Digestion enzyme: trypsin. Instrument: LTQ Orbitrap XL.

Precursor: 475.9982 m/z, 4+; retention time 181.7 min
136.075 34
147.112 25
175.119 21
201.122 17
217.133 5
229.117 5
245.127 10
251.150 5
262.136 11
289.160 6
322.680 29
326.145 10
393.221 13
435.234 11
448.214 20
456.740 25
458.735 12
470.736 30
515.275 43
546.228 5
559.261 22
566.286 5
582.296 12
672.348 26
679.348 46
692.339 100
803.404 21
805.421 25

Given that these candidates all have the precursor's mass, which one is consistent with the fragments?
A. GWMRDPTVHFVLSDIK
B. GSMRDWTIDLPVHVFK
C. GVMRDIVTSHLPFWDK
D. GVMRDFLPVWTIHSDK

C, GVMRDIVTSHLPFWDK.

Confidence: confident
Matched peaks:
147.112 y1
201.122 internal-VT
217.133 internal-PF-CO
229.117 internal-DI
245.127 internal-PF
251.150 internal-HL
262.136 y2
326.145 internal-TSH
435.234 internal-SHLP
448.214 y3
546.228 internal-PFWD
559.261 b5
582.296 y14+++
672.348 b6
692.339 y5
805.421 y6